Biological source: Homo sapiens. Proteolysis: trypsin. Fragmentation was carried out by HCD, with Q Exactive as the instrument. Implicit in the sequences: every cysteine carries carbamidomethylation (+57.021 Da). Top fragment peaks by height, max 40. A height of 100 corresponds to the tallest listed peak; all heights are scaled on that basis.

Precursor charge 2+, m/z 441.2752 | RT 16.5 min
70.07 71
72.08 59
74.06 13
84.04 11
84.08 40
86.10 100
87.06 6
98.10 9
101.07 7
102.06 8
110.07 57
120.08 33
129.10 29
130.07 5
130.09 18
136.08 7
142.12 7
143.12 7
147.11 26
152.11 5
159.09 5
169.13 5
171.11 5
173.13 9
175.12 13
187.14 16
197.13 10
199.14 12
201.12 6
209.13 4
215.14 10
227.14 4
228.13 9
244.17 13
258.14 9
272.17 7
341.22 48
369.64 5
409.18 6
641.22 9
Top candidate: LTVQVPPK
Estimated probability: 95%
Calculated mass: 880.5382 Da; Precursor mass error: -2.7 ppm; Matched intensity: 69%; Cleavages seen: 4 of 7; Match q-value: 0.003; Protein: Neuronal growth regulator 1 (NEGR1, Q7Z3B1); Location: 133-140; Taxon: Homo sapiens; Precursor neutral mass: 880.536 Da; Order taken from the database: L1-T2, V3-V5
Peak identities: imm. P 70.07 | imm. V 72.08 | imm. T 74.06 | imm. Q-NH3 84.04 | imm. K-NH3 84.08 | imm. L/I 86.10 | imm. Q 101.07 | y1-H2O 129.10 | y1-NH3 130.09 | y1 147.11 | int TV-CO 173.13 | a2 187.14 | b2-H2O 197.13 | int TV 201.12 | b2 215.14 | y2-NH3 227.14 | int VQ 228.13 | y2 244.17 | y3 341.22